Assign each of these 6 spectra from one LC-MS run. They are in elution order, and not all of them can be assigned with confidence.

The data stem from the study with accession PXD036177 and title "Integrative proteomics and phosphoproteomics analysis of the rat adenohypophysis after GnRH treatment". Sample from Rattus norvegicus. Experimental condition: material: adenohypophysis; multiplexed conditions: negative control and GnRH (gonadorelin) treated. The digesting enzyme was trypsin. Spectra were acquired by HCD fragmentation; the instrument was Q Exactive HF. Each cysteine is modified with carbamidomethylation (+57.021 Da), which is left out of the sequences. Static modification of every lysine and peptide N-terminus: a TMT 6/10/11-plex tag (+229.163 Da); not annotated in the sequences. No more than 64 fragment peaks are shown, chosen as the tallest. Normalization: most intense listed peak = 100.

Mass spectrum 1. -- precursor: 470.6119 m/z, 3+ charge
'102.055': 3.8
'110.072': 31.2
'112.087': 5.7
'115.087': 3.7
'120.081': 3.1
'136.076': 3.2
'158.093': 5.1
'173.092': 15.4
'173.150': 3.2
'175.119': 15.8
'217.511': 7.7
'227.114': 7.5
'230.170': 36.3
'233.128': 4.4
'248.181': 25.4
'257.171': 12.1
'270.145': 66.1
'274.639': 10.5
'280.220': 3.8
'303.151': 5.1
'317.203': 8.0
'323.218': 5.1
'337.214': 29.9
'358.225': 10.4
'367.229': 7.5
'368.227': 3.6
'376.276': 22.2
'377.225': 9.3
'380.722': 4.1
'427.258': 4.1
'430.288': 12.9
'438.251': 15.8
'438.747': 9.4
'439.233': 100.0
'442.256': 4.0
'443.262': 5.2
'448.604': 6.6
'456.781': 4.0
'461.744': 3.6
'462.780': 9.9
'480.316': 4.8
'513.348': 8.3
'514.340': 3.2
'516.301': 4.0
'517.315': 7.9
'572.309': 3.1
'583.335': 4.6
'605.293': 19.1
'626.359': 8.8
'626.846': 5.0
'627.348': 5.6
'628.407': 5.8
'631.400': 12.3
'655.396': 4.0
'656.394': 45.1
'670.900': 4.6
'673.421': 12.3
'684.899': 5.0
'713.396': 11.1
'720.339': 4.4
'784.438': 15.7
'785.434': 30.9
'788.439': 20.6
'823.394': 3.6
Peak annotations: y1 +R = 175.119; b1 +S = 317.203; b2 +L = 430.288; b5(2+) +APH = 368.227; y1-17 = 158.093; immonium H = 110.072; immonium R-17 = 112.087; intact tag = 230.170
What it could be:
#1 SLAPHVTSRGR (very weak)
#2 LSSRDTSGK with an M+1 precursor (very weak)

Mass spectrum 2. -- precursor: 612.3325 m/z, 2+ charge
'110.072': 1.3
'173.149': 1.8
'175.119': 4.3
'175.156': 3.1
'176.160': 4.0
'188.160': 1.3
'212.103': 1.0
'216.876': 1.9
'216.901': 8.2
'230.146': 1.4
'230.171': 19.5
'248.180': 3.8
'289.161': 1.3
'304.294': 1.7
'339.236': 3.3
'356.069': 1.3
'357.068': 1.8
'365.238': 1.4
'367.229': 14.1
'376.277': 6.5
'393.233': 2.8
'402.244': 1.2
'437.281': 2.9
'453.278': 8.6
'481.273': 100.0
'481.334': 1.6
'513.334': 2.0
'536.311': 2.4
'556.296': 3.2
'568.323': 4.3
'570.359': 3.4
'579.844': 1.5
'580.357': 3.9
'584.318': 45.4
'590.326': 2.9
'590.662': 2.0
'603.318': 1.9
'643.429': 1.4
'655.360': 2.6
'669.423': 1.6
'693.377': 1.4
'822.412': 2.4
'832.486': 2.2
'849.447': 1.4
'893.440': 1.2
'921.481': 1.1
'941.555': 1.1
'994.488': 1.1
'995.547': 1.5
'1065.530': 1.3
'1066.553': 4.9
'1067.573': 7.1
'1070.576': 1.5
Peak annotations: y1 +R = 175.119; y3 +VQ = 402.244; y7 = 893.440; b4 = 693.377; b5 +E = 822.412; b6 +V = 921.481; prec-18(2+) = 603.318; intact tag = 230.171
What it could be:
#1 TFSQEVQR (moderate)

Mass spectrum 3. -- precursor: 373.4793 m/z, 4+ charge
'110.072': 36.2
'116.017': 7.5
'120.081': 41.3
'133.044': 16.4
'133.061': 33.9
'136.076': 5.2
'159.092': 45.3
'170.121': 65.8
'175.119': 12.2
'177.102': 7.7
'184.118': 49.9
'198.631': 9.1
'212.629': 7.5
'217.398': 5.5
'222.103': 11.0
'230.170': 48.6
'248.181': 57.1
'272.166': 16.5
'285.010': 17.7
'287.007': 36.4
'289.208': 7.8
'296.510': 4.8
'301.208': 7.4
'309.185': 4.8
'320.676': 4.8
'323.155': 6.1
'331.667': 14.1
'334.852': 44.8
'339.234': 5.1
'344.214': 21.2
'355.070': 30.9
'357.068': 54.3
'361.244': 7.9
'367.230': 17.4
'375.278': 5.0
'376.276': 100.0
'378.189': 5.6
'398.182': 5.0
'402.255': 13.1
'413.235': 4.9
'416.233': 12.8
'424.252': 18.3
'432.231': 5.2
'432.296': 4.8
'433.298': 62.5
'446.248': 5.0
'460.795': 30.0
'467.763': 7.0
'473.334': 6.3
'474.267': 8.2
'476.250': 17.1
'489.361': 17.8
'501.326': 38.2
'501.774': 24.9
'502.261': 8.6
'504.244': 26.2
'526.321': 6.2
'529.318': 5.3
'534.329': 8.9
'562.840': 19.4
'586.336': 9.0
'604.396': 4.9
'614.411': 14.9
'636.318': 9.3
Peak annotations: -
What it could be: not identified

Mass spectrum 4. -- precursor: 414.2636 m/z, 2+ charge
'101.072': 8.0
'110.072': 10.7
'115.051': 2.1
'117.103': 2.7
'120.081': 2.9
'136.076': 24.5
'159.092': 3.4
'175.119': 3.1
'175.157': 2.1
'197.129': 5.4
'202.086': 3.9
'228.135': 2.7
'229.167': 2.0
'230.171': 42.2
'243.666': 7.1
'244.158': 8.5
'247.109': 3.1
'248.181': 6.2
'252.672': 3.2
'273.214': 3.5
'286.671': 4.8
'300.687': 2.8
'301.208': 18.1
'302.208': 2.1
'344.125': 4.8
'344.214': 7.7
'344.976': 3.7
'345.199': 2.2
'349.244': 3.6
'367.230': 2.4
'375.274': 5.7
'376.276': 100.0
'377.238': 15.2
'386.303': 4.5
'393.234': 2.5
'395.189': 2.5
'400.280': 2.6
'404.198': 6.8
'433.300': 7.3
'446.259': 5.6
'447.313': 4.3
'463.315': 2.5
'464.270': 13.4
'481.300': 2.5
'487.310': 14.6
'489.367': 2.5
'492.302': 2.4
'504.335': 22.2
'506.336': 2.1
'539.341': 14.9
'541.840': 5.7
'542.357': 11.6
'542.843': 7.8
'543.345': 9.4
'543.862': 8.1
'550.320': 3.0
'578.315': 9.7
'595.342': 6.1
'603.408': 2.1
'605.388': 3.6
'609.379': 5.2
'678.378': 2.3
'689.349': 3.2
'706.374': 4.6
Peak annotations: -
What it could be: unassigned

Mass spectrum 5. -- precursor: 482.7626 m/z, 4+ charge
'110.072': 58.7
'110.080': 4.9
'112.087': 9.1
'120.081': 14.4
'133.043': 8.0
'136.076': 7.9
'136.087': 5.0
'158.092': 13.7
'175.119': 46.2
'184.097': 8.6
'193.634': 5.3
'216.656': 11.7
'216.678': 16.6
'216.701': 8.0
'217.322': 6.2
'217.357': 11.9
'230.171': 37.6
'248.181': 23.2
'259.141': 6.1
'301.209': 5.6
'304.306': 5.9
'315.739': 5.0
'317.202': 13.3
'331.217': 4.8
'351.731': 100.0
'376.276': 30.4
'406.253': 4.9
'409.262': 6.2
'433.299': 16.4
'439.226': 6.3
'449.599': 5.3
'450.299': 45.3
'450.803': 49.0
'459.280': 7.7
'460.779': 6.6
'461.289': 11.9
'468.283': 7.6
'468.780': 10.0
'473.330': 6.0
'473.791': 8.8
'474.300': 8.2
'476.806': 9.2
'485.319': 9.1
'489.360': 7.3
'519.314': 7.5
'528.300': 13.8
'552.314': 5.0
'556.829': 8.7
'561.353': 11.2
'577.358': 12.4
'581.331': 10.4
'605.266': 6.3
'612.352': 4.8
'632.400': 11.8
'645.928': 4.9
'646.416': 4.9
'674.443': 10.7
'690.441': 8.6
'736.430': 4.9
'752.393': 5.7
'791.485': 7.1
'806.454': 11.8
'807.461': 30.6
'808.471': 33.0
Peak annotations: -
What it could be: unassigned

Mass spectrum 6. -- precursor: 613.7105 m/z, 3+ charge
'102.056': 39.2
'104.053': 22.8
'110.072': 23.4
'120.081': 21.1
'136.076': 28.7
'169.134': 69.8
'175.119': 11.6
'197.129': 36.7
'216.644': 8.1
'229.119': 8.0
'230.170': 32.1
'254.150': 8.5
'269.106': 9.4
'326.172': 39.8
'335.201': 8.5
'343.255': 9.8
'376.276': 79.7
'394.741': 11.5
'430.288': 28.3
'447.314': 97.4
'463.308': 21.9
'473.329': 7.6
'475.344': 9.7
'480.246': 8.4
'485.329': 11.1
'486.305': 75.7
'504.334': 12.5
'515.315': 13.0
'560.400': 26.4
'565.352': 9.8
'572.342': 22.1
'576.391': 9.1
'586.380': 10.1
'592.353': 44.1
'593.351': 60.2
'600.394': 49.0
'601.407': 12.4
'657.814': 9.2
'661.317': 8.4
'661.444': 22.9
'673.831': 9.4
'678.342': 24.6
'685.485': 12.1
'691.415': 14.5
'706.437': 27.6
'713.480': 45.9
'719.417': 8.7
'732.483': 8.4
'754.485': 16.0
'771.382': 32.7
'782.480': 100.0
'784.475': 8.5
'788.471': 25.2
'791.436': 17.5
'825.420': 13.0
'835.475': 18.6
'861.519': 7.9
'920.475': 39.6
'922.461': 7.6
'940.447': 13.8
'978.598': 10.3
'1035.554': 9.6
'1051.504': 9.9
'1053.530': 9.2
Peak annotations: y1 +K = 376.276; y2 +A = 447.314; y3 +L = 560.400; y4 +T = 661.444; y5 +A = 732.483; y6 +E = 861.519; b2 +WV = 515.315; b3 +G = 572.342; b5 +PL = 782.480; b7 +PV = 978.598; y2-17 = 430.288; a5 = 754.485; VGP internal = 254.150; PVE internal = 326.172; immonium E = 102.056; intact tag = 230.170
What it could be:
#1 WVGPLPVEATLAK (very strong)
Modifications: only the fixed ones
Molecular formula: C82[13C]8H145N17[15N]2O21
Calculated monoisotopic mass: 1838.1072 Da
Intensity explained: 36%